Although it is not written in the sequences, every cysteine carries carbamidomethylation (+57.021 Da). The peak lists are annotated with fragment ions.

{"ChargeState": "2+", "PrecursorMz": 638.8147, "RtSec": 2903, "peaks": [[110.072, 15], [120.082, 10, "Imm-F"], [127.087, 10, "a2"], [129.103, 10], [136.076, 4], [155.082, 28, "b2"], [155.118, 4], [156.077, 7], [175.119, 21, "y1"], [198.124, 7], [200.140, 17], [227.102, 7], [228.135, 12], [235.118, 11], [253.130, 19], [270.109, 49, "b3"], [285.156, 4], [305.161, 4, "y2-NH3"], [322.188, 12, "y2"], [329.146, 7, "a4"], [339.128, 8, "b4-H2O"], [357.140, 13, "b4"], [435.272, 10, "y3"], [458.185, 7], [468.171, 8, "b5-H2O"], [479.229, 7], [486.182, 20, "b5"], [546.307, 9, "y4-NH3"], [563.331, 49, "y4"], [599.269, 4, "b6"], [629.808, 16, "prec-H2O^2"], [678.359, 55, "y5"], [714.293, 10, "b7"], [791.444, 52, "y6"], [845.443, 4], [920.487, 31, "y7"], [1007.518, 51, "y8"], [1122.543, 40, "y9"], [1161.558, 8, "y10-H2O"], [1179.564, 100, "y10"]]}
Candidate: PGDSEIDQLFR
Conf.: high, 99%
Modifications: none; Molecular formula: C55H85N15O20; Calculated mass: 1275.6095 Da; Explained intensity: 82%; Residues the ladder does not order: none

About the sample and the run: The specimen is from Homo sapiens. Fragmentation | HCD.